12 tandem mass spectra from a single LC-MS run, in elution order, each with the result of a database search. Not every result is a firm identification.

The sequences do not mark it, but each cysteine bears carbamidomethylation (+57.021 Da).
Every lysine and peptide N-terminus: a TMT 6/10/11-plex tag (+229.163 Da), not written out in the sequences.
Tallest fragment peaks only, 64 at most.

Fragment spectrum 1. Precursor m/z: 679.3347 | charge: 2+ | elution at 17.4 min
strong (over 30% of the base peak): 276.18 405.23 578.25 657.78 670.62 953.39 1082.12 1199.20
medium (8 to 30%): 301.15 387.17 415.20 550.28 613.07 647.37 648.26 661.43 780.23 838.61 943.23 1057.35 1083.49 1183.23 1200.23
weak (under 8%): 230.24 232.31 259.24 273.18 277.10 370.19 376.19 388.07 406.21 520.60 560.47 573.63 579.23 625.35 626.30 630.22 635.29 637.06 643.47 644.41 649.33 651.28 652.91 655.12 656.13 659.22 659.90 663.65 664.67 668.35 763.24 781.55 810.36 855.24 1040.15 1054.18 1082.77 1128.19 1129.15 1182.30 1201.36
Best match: ANYPYDETR
P(correct): 99%
Theoretical neutral mass: 1356.6513 Da; Specificity: one end was not made by the enzyme; Order not fixed by the main ion series: P4-Y5, T8-R9
Fragment matches:
276.18,y2+
405.23,y3+
780.23,y6+
943.23,y7+
1057.35,y8+
301.15,b1+
415.20,b2+
578.25,b3+
838.61,b5+
953.39,b6+
763.24,y6-NH3+
273.18,a1+
550.28,a3+
647.37,a4+
810.36,a5+
387.17,a2+ or y3-H2O+
670.62,prec-H2O++
406.21,y3+ 13C
579.23,b3+ 13C

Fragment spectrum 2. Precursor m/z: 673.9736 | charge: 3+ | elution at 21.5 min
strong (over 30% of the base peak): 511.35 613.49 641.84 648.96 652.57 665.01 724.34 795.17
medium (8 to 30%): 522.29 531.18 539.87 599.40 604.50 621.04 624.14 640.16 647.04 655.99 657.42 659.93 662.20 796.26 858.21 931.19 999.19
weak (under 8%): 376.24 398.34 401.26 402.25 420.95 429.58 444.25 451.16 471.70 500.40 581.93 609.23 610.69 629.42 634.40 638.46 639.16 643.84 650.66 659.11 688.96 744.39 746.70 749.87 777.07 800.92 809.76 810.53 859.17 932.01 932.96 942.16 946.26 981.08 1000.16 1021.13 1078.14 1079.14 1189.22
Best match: GNAGQSNYGFAN(+0.98)SAM(+15.99)ER
P(correct): 98%
Theoretical neutral mass: 2018.8955 Da; Order not fixed by the main ion series: G1-N2, A3-Q5, M15-R17
Fragment matches:
451.16,y3+
522.29,y4+
609.23,y5+
724.34,y6+
795.17,y7+
471.70,y8++
999.19,y9+
500.40,y9++
581.93,y10++
401.26,b2+
657.42,b5+
744.39,b6+
511.35,b8++
539.87,b9++
613.49,b10++
648.96,b11++
749.87,b13++
604.50,b10-H2O++
444.25,a3+
531.18,b9-H2O++ or b9-NH3++
858.21,b7+ or y16-H2O++
796.26,y7+ 13C
1000.16,y9+ 13C

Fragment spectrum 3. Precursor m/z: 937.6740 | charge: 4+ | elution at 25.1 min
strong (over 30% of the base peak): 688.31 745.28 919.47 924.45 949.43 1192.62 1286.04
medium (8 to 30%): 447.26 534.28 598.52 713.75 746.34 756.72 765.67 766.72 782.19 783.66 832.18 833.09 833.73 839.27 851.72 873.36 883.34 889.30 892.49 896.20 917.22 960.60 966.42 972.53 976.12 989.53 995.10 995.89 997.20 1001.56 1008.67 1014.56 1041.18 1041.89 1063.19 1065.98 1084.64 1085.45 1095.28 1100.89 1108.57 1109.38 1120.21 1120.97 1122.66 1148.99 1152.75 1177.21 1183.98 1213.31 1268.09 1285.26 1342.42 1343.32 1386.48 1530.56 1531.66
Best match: GGSTSYGTGSETESPRNPSSAGSWNSGSSGPGSTGNR as its M+1 isotope
P(correct): 80%
Also possible: GGSTSYGTGSETESPRN(+0.98)PSSAGSWNSGSSGPGSTGNR 10%; GGSTSYGTGSETESPRNPSSAGSWN(+0.98)SGSSGPGSTGNR 10%
Fragment matches (first sequence):
447.26,y4+
534.28,y5+
688.31,y7+
745.28,y8+
832.18,y9+
919.47,y10+
1063.19,y12+
833.73,y18++
1109.38,y23++
1152.75,y24++
782.19,b6+
839.27,b7+
1213.31,b11+
1530.56,b14+
892.49,b16++
949.43,b17++
1041.89,b19++
1120.97,b21++
1148.99,b22++
1192.62,b23++
1286.04,b24++
1342.42,b25++
1386.48,b26++
746.34,y8+ 13C
833.09,y9+ 13C
1531.66,b14+ 13C

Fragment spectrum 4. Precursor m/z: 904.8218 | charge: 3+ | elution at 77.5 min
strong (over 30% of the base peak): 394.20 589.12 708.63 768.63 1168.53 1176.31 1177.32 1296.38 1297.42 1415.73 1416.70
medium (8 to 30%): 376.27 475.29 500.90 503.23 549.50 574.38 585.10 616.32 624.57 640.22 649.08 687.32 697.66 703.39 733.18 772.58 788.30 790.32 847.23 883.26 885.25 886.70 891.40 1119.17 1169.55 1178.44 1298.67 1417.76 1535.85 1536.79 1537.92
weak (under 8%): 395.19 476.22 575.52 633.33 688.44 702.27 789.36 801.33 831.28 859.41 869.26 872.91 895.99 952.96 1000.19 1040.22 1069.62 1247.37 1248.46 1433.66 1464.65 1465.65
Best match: GSELATDPPAQPAAPSTTSEVVK as its M+1 isotope
P(correct): 99%
Theoretical neutral mass: 2710.4431 Da; Order not fixed by the main ion series: G1-E3, D7-P8, P9-A10, P15-T17
Fragment matches:
376.27,y1+
475.29,y2+
574.38,y3+
703.39,y4+
790.32,y5+
891.40,y6+
589.12,y9++
624.57,y10++
1415.73,y12+
708.63,y12++
772.58,y13++
503.23,b3+
616.32,b4+
687.32,b5+
788.30,b6+
500.90,b8++
649.08,b11++
697.66,b12++
1464.65,b13+
733.18,b13++
1535.85,b14+
768.63,b14++
1119.17,b21++
895.99,y16-H2O++
1168.53,b10+ or b22++
476.22,y2+ 13C
575.52,y3+ 13C
789.36,b6+ 13C
1416.70,y12+ 13C
1465.65,b13+ 13C
1536.79,b14+ 13C

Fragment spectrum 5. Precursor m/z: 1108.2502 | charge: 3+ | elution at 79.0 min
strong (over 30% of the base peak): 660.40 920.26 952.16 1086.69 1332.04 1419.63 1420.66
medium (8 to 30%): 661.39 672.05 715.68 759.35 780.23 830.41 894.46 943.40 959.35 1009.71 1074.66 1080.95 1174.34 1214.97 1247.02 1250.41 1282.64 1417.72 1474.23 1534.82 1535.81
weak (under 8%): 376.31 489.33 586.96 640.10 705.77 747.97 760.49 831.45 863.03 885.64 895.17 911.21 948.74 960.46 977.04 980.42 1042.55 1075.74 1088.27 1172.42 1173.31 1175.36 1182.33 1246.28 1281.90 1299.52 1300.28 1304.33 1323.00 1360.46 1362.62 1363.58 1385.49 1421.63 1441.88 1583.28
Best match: QKPM(+15.99)NVGLSETQN(+0.98)GGMSQEAVGNIK as its M+1 isotope
P(correct): 85%
Theoretical neutral mass: 3320.7313 Da; Order not fixed by the main ion series: Q1-K2, P3-V6, G7-L8, S9-E10, T11-Q12, G15-M16, S17-E19, G22-N23
Fragment matches:
376.31,y1+
489.33,y2+
660.40,y4+
759.35,y5+
830.41,y6+
1174.34,y9+
1362.62,y11+
1419.63,y12+
1534.82,y13+
1304.33,y23++
1172.42,b6+
586.96,b6++
672.05,b8++
780.23,b10++
894.46,b12++
952.16,b13++
980.42,b14++
1074.66,b16++
1332.04,b21++
943.40,b13-NH3++ or b13-H2O++
959.35,y7+ or b4+
661.39,y4+ 13C
760.49,y5+ 13C
831.45,y6+ 13C
1173.31,b6+ 13C
1175.36,y9+ 13C
1363.58,y11+ 13C
1420.66,y12+ 13C
1535.81,y13+ 13C

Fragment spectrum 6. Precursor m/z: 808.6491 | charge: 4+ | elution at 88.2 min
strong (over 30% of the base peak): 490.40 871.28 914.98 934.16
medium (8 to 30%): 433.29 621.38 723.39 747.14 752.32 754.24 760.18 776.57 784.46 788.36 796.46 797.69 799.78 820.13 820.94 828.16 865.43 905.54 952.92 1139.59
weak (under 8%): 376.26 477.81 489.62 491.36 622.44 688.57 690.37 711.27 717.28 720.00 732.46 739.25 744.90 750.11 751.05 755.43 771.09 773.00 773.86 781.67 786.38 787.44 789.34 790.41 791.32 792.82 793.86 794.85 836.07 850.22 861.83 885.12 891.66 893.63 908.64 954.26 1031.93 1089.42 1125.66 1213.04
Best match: SNQLFN(+0.98)GHGGHIM(+15.99)PPTQSQFGEMGGK
P(correct): 85%
Also possible: SN(+0.98)QLFNGHGGHIM(+15.99)PPTQSQFGEMGGK 10%
Theoretical neutral mass: 3230.5643 Da; Order not fixed by the main ion series: S1-I12, M13-Q19
Fragment matches (first sequence):
376.26,y1+
433.29,y2+
490.40,y3+
621.38,y4+
747.14,b12++
1139.59,b19++
760.18,b19+++
1213.04,b20++
828.16,b21+++
871.28,b22+++
914.98,b23+++
934.16,b24+++
952.92,b25+++
732.46,y5-H2O+
790.41,y6-NH3+
788.36,y13-NH3++ or y13-H2O++
491.36,y3+ 13C
622.44,y4+ 13C
791.32,y6-NH3+ 13C

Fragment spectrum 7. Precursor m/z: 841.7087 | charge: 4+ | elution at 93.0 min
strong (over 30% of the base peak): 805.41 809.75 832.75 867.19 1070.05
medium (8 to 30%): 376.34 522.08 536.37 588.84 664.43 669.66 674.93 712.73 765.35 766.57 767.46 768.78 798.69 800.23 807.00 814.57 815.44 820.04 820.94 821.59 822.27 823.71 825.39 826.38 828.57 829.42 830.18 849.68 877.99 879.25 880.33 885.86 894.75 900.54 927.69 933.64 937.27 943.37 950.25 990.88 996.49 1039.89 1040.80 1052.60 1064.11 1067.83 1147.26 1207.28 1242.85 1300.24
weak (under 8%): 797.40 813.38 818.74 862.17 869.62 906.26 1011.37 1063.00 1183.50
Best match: EYKYPEKLPGELYDANTQCK as its M+1 isotope
P(correct): 80%
Also possible: EYKYPEKLPGELYDAN(+0.98)TQCK 15%
Fragment matches (first sequence):
376.34,y1+
536.37,y2+
664.43,y3+
765.35,y4+
869.62,y13++
712.73,b12+++
1207.28,b14++
805.41,b14+++
867.19,b16+++
522.08,b4++ or b2+
1242.85,y17++ or b15++

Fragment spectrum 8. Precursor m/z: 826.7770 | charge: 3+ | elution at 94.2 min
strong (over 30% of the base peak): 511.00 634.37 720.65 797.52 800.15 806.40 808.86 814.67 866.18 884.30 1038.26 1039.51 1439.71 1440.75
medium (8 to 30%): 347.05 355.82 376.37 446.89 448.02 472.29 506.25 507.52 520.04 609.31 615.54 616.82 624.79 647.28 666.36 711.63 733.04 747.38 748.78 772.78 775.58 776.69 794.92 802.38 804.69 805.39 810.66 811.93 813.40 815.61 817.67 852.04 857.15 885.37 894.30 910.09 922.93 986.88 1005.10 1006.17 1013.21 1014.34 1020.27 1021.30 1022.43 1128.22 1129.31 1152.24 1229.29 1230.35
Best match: NQHTLSQPLTDEHLQALFR as its M+1 isotope
P(correct): 99%
Theoretical neutral mass: 2476.3026 Da; Order not fixed by the main ion series: N1-Q2, L5-Q7, P8-L9, T10-D11, L17-F18
Fragment matches:
506.25,y4+
634.37,y5+
747.38,y6+
507.52,y8++
1439.71,y12+
720.65,y12++
472.29,b2+
609.31,b3+
355.82,b4++
1038.26,b7+
520.04,b7++
624.79,b9++
733.04,b11++
797.52,b12++
866.18,b13++
922.93,b14++
986.88,b15++
1022.43,b16++
1152.24,b18++
805.39,b5-H2O+
806.40,b5-NH3+
666.36,b10-H2O++
615.54,y10++ or b14+++
884.30,y7+ or y15++
1013.21,b16-H2O++ or y8+
1440.75,y12+ 13C

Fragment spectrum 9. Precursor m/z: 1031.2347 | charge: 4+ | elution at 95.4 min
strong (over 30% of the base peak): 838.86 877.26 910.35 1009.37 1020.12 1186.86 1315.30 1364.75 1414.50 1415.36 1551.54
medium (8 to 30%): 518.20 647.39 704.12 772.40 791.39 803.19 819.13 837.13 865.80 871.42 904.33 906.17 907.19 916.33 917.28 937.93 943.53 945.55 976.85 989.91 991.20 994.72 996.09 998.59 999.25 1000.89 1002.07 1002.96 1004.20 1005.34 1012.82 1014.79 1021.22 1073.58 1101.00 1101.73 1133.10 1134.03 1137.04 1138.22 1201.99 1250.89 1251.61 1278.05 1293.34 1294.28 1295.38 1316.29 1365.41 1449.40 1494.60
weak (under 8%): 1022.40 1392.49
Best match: LGNCEPDNGKECGPGTQVQEVVCINSDGEEVDR as its M+2 isotope
P(correct): 95%
Theoretical neutral mass: 4118.8985 Da; Order not fixed by the main ion series: L1-E5, P6-K10, E11-G13, P14-Q17, C23-I24, G28-E29, E30-R33
Fragment matches:
518.20,y4+
704.12,y6+
819.13,y7+
906.17,y8+
1020.12,y9+
1293.34,y11+
1392.49,y12+
803.19,b5+
772.40,b10++
945.55,b13++
1137.04,b17++
1186.86,b18++
1250.89,b19++
1315.30,b20++
1364.75,b21++
1414.50,b22++
647.39,y11++ or y5+
907.19,y8+ 13C
1021.22,y9+ 13C
1294.28,y11+ 13C

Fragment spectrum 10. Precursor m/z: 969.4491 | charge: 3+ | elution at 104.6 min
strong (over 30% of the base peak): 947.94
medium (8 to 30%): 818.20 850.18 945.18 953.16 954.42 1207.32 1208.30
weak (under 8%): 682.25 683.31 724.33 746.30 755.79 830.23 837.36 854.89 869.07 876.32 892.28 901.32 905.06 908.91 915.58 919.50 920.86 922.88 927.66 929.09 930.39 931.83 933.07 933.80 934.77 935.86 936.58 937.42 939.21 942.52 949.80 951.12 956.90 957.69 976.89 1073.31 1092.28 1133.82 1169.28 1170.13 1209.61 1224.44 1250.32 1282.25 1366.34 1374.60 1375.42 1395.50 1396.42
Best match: LAQCQVYDM(+15.99)RPETDPQSMFGMR as its M+1 isotope
P(correct): 70%
Fragment matches:
953.16,y8+
850.18,y14++
929.09,b6+
1092.28,b7+
1207.32,b8+
869.07,b12++
919.50,b13++
1208.30,b8+ 13C

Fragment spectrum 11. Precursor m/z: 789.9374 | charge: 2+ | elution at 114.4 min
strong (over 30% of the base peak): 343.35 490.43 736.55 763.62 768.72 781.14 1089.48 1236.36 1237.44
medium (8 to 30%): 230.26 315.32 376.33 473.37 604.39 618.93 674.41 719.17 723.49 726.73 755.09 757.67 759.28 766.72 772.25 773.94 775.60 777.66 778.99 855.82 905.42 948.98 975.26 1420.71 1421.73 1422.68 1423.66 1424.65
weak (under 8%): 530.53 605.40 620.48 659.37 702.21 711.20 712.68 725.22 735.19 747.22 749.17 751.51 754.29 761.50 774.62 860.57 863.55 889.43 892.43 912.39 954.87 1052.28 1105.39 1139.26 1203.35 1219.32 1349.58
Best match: LPSFWN(+0.98)NNK
P(correct): 55%
Also possible: LPSFWNN(+0.98)NK 45%
Fragment matches (first sequence):
376.33,y1+
490.43,y2+
604.39,y3+
719.17,y4+
905.42,y5+
1236.36,y8+
618.93,y8++
343.35,b1+
674.41,b4+
860.57,b5+
975.26,b6+
1089.48,b7+
473.37,y2-NH3+
702.21,y4-NH3+
315.32,a1+
781.14,prec-H2O++
605.40,y3+ 13C
1237.44,y8+ 13C

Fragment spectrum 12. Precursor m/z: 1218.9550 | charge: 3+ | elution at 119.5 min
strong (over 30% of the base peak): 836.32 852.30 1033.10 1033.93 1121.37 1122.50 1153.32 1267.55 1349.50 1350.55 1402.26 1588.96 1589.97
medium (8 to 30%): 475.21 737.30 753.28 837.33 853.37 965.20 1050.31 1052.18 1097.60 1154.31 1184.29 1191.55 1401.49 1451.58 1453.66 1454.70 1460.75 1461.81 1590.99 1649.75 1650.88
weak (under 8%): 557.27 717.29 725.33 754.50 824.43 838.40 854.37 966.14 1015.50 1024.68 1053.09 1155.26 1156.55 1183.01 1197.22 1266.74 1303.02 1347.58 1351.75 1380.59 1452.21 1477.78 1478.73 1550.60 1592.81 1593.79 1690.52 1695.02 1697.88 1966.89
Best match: TPEPVVPTAPELQPSTSTDQPVTSEPTYQATR as its M+1 isotope
P(correct): 70%
Also possible: TPEPVVPTAPELQPSTSTDQ(+0.98)PVTSEPTYQATR 25%
Fragment matches (first sequence):
475.21,y4+
836.32,y7+
965.20,y8+
1052.18,y9+
1153.32,y10+
1349.50,y12+
1477.78,y13+
1592.81,y14+
1033.93,y19++
1097.60,y20++
1267.55,y23++
1401.49,y26++
1451.58,y27++
557.27,b3+
753.28,b5+
852.30,b6+
1050.31,b8+
1121.37,b9+
1347.58,b11+
1460.75,b12+
1588.96,b13+
725.33,a5+
824.43,a6+
837.33,y7+ 13C
853.37,b6+ 13C
966.14,y8+ 13C
1053.09,y9+ 13C
1122.50,b9+ 13C
1154.31,y10+ 13C
1350.55,y12+ 13C
1461.81,b12+ 13C
1478.73,y13+ 13C
1589.97,b13+ 13C

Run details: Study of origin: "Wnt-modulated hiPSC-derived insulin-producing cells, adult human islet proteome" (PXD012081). Source species: Homo sapiens. Conditions of this sample: run type: fraction series; material: hiPSC-derived pancreatic endocrine cells and adult pancreatic islets (mixed in TMT pool); extract: basic pH reversed-phase peptide fraction. Proteolysis was carried out with trypsin. Fragment spectra were generated by CID and measured on Orbitrap Fusion. The fragment scans are low resolution (about ±0.5 m/z).